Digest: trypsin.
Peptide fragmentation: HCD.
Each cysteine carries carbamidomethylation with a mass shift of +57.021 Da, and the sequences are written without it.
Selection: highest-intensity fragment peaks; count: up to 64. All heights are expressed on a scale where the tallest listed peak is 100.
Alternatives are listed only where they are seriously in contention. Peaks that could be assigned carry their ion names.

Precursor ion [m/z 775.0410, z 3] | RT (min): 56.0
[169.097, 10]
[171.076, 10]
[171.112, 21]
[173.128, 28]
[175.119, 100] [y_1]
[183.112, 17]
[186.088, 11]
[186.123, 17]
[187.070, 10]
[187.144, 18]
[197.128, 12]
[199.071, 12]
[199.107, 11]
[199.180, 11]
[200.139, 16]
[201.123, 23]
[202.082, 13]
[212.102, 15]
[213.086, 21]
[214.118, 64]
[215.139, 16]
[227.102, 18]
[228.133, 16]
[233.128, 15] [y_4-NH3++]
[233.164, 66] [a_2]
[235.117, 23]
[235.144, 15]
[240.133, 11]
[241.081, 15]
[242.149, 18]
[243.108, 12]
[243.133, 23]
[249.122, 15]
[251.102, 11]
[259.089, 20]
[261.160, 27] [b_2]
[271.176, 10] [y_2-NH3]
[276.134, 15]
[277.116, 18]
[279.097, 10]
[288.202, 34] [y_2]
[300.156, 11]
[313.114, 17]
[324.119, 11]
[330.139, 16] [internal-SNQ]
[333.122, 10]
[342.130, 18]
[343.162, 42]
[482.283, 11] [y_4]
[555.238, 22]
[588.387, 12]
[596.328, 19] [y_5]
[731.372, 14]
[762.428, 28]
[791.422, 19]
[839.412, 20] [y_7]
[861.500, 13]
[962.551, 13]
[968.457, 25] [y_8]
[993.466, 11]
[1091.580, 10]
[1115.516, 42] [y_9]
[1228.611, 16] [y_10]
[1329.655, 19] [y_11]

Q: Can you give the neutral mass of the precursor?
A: 2322.101 Da, where the mass equals 3 times (m/z − 1.00728).

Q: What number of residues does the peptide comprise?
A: Peptide length = 19 residues.

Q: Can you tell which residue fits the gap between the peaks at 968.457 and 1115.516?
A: The spacing comes out at 147.059. That corresponds to phenylalanine (F), residue mass 147.068.

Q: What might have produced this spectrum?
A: IFESNQFQTLFENENGHIR (prob. 0.99)